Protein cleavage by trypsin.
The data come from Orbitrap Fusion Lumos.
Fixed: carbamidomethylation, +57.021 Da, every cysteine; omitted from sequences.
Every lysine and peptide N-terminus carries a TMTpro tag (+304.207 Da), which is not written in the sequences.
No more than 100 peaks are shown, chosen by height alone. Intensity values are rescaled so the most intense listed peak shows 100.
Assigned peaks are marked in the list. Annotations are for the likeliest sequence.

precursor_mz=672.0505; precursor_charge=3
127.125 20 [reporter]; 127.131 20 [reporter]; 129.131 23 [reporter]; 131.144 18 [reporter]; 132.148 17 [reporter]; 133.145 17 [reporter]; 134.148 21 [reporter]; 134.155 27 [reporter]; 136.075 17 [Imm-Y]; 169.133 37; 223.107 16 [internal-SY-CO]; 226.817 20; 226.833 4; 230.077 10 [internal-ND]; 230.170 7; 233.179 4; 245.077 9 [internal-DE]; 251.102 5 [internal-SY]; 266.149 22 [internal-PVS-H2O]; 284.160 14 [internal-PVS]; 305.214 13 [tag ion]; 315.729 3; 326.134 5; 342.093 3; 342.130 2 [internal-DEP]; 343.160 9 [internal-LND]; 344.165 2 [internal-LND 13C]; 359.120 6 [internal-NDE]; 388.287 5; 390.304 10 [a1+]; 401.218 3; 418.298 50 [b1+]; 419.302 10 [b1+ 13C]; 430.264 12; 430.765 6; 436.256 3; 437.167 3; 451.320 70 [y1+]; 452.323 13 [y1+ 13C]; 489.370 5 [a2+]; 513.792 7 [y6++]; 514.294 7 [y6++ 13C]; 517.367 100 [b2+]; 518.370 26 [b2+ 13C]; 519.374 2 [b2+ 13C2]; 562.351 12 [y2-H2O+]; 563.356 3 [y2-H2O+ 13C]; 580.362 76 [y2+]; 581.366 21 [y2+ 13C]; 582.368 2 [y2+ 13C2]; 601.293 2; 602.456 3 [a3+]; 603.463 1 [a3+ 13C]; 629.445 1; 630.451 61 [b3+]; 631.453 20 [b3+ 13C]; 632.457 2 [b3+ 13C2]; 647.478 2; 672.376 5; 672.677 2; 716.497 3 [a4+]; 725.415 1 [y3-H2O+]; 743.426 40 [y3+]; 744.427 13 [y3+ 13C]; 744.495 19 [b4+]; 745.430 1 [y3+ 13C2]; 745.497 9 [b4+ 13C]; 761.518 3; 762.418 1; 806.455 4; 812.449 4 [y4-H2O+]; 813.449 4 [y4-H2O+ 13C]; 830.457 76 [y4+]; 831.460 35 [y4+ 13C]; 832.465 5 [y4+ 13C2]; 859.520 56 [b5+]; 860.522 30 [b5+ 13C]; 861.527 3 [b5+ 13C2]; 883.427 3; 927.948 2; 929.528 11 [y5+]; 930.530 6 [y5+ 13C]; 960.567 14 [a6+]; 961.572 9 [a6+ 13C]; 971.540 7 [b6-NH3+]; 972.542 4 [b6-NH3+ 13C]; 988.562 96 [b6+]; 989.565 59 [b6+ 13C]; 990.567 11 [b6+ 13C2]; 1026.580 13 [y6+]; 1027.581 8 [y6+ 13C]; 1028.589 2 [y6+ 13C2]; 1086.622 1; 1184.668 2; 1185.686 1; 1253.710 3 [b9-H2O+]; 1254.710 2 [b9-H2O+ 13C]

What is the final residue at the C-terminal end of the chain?
K, that is, lysine.

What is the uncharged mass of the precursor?
Applying (m/z − 1.00728) × 3 yields 2013.130 Da.

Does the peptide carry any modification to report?
No, nothing to report.

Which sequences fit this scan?
LVLNDEPVSYEK
Reliability: 99%
Also possible: none

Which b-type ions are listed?
b1, b2, b3, b4, b5 and b6.

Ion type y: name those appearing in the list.
y1, y2, y3, y4, y5 and y6.